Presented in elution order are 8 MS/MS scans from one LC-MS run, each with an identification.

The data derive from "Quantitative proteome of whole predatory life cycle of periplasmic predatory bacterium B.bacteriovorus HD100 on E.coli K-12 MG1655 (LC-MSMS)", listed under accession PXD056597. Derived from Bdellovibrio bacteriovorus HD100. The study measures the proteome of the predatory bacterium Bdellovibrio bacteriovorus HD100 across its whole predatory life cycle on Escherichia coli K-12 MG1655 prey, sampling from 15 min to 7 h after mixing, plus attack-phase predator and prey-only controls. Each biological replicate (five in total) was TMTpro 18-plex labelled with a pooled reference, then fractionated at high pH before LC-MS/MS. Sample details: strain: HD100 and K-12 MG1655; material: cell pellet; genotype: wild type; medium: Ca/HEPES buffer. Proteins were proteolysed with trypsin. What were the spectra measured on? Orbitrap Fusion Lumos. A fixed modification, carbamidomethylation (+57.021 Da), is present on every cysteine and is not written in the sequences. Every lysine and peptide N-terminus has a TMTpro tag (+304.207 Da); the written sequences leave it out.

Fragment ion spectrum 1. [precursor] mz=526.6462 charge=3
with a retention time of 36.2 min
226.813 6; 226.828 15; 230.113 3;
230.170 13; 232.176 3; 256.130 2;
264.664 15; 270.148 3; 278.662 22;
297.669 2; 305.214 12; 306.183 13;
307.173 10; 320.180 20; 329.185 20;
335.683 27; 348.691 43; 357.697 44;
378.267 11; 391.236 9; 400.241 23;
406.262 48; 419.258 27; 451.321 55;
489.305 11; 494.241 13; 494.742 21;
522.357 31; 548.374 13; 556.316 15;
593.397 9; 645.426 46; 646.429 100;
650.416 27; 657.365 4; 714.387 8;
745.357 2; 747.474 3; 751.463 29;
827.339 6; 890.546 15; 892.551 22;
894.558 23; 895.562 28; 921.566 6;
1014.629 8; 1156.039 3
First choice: NHTGITGAAK
Probability correct: 99%
Other possibilities: none
Labelled peaks:
  451.321 y1
  522.357 y2
  593.397 y3
  650.416 y4
  751.463 y5
  921.566 y7
  419.258 b1
  556.316 b2
  278.662 b2++
  657.365 b3
  329.185 b3++
  714.387 b4
  357.697 b4++
  270.148 b2-NH3++
  320.180 b3-H2O++
  348.691 b4-H2O++
  230.113 internal-TGA
  305.214 tag ion

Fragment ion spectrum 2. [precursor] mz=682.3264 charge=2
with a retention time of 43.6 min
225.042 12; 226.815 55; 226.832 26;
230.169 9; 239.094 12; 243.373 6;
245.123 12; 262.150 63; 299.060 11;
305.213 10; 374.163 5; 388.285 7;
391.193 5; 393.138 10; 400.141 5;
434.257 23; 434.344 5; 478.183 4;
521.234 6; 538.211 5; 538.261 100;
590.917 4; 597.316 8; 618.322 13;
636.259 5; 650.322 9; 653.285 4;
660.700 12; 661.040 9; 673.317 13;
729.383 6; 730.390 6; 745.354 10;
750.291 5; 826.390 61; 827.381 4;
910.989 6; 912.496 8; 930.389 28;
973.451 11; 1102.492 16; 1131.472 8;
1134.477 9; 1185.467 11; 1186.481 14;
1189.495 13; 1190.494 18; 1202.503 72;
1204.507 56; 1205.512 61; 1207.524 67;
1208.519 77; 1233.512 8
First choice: EYNDFESR
Probability correct: 99%
Other possibilities: none
Labelled peaks:
  262.150 y2
  391.193 y3
  538.261 y4
  653.285 y5
  930.389 y7
  434.257 b1
  597.316 b2
  826.390 b4
  973.451 b5
  1102.492 b6
  245.123 y2-NH3
  374.163 y3-NH3
  521.234 y4-NH3
  636.259 y5-NH3
  750.291 y6-NH3
  673.317 precursor-H2O++
  393.138 internal-YND
  305.213 tag ion

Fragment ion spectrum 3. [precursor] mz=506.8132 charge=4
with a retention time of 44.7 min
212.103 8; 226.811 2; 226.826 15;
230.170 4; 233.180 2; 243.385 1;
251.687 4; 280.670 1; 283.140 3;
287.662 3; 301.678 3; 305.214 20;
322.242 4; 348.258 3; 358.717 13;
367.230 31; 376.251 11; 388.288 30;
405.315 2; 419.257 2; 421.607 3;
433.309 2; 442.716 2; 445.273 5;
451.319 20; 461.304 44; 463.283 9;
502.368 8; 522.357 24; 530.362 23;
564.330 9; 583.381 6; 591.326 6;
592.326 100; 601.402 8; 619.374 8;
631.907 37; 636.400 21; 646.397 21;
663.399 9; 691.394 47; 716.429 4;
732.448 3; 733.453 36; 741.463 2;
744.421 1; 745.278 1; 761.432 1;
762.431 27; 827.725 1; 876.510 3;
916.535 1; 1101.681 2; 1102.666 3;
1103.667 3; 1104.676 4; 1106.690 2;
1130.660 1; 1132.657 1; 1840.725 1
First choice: ASEVAPKPNAK
Probability correct: 99%
Other possibilities: none
Labelled peaks:
  451.319 y1
  522.357 y2
  636.400 y3
  733.453 y4
  367.230 y4++
  583.381 y5++
  631.907 y6++
  421.607 y6+++
  376.251 b1
  463.283 b2
  592.326 b3
  691.394 b4
  762.431 b5
  646.397 b7++
  433.309 y1-H2O
  619.374 y3-NH3
  716.429 y4-NH3
  358.717 y4-NH3++
  445.273 b2-H2O
  744.421 b5-H2O
  348.258 a1
  564.330 a3
  663.399 a4
  212.103 internal-PN
  283.140 internal-PNA
  502.368 internal-PK-CO
  530.362 internal-PK
  601.402 internal-APK
  741.463 internal-PKPN
  305.214 tag ion

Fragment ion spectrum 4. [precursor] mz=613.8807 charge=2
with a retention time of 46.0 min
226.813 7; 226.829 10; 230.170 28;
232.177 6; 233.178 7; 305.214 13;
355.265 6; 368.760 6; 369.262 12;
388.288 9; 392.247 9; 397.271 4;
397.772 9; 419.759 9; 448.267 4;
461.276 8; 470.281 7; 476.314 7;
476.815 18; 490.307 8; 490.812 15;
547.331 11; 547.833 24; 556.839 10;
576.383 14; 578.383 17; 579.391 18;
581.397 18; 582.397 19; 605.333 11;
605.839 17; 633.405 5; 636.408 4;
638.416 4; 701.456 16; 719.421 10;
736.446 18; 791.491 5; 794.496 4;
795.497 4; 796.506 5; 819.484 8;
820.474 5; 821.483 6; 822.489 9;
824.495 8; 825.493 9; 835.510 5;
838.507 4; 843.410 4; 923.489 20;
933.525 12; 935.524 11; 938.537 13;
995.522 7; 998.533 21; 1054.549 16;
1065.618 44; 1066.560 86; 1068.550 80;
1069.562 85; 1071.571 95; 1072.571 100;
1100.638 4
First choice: SVPLHTLR
Probability correct: 90%
Other possibilities: none
Labelled peaks:
  736.446 y6
  835.510 y7
  392.247 b1
  701.456 b4
  838.507 b5
  419.759 b5++
  470.281 b6++
  719.421 y6-NH3
  461.276 b6-H2O++
  305.214 tag ion

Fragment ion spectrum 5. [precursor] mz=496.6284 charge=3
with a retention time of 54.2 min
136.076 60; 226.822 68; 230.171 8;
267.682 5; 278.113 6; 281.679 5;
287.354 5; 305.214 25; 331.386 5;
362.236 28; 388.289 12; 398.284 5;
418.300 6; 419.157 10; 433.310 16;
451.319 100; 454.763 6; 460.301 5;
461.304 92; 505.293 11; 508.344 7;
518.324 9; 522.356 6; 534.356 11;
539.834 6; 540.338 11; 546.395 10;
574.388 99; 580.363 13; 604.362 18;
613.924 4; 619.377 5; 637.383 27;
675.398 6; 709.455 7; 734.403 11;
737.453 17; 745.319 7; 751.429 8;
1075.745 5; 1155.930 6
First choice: GVLYNGEK
Probability correct: 99%
Other possibilities: none
Labelled peaks:
  451.319 y1
  580.363 y2
  637.383 y3
  751.429 y4
  362.236 b1
  461.304 b2
  574.388 b3
  737.453 b4
  281.679 y2-H2O++
  619.377 y3-H2O
  734.403 y4-NH3
  433.310 a2
  546.395 a3
  709.455 a4
  278.113 internal-YN
  136.076 Y immonium
  305.214 tag ion

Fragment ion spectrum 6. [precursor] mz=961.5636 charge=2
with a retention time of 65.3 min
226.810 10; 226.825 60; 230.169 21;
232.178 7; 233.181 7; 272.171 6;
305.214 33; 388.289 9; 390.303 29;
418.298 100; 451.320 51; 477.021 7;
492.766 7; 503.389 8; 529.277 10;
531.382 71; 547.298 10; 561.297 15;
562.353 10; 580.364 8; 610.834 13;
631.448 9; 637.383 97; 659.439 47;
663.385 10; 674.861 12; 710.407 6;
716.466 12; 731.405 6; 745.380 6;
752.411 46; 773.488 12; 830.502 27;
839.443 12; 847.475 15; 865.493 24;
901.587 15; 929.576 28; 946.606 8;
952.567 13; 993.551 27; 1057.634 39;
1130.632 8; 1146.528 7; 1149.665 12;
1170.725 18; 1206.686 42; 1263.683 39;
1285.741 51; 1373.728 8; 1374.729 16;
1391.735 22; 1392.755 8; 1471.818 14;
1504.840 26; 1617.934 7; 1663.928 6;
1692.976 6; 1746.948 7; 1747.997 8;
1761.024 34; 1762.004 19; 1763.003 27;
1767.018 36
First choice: LIQGGGVQIDGEK
Probability correct: 99%
Other possibilities: none
Labelled peaks:
  451.320 y1
  580.364 y2
  637.383 y3
  752.411 y4
  865.493 y5
  993.551 y6
  1263.683 y10
  1391.735 y11
  1504.840 y12
  418.298 b1
  531.382 b2
  659.439 b3
  716.466 b4
  773.488 b5
  830.502 b6
  929.576 b7
  1057.634 b8
  1170.725 b9
  1285.741 b10
  1471.818 b12
  562.353 y2-H2O
  847.475 y5-H2O
  1373.728 y11-H2O
  1374.729 y11-NH3
  390.303 a1
  503.389 a2
  631.448 a3
  952.567 precursor-H2O++
  305.214 tag ion

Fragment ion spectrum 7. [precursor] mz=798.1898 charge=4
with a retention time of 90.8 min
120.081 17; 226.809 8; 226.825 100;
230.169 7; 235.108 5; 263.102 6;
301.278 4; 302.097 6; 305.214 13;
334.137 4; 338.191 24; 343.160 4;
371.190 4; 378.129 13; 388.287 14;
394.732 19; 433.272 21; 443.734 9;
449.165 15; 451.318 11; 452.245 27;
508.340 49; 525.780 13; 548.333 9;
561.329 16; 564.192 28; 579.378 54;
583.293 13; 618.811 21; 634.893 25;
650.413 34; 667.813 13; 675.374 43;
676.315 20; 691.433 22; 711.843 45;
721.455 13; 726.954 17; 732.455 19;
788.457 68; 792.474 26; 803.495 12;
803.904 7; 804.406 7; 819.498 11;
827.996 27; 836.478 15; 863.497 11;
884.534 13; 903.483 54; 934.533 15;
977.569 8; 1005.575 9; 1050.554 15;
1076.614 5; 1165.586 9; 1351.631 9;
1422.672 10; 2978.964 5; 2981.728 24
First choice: QQNIDFDADALAMALKDAAAGK
Probability correct: 99%
Other possibilities: none
Labelled peaks:
  451.318 y1
  508.340 y2
  579.378 y3
  650.413 y4
  721.455 y5
  836.478 y6
  634.893 y7++
  691.433 y8++
  726.954 y9++
  792.474 y10++
  827.996 y11++
  884.534 y12++
  977.569 y14++
  433.272 b1
  561.329 b2
  675.374 b3
  788.457 b4
  903.483 b5
  1050.554 b6
  1165.586 b7
  1351.631 b9
  1422.672 b10
  235.108 internal-DF-CO
  263.102 internal-DF
  302.097 internal-DAD
  334.137 internal-FDA
  343.160 internal-NID
  371.190 internal-ADAL
  378.129 internal-DFD
  449.165 internal-DFDA
  548.333 internal-KD
  732.455 internal-ALKD
  120.081 F immonium
  305.214 tag ion

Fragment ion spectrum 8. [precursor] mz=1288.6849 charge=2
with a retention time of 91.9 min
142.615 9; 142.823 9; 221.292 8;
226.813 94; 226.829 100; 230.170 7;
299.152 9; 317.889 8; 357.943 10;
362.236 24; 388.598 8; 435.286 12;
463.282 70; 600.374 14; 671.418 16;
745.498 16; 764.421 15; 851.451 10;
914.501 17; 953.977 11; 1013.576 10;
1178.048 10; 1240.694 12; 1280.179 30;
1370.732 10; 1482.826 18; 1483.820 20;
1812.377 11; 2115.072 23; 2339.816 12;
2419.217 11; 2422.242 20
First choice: GTPGFSGADLENLVNEAALVAAR
Probability correct: 90%
Other possibilities: none
Labelled peaks:
  600.374 y6
  671.418 y7
  914.501 y9
  1013.576 y10
  1240.694 y12
  1482.826 y14
  362.236 b1
  463.282 b2
  764.421 b5
  851.451 b6
  435.286 a2
  1280.179 precursor-NH3++
  1483.820 y14 isotope